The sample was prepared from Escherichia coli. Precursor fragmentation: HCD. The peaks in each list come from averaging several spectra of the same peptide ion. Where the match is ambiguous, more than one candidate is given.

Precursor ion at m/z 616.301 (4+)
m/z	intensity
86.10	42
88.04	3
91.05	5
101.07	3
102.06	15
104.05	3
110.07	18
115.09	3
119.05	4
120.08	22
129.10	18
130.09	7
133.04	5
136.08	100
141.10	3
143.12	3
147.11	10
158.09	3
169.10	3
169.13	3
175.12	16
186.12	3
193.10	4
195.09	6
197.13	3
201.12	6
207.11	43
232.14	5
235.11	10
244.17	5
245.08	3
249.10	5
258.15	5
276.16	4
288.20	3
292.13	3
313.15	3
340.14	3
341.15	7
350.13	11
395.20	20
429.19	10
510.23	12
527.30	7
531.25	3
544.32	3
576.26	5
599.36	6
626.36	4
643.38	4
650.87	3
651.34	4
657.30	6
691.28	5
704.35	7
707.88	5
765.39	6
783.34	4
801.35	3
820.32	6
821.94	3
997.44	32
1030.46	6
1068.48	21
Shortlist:
- HGYAFN(+0.98)ELDLGKREPVTEEEK - confident
Calculated monoisotopic mass: 2461.1761 Da | Intensity explained: 61% | Bond coverage: 10 of 20 | Protein match: Macrodomain Ori protein (maoP, P0ADN2) | Protein positions: 38-58 | Species: Escherichia coli | Stretches of unproven order: H1-G2, Y3-A4, G11-E19
Matched peaks:
86.10 imm L/I
88.04 imm D
102.06 imm E
110.07 imm H
120.08 imm F
129.10 y(1)-H2O
130.09 y(1)-NH3
136.08 imm Y
147.11 y(1)
169.13 PV-CO internal
186.12 GK internal
195.09 b(2)
197.13 PV internal
201.12 VT internal
207.11 YA-CO internal
235.11 YA internal
245.08 N(+0.98)E internal
258.15 y(2)-H2O
276.16 y(2)
292.13 GYA internal
340.14 b(3)-H2O
429.19 b(4)
576.26 b(5)
651.34 y(11)(2+)
691.28 b(6)
707.88 y(12)(2+)
765.39 y(13)(2+)
820.32 b(7)
821.94 y(14)(2+)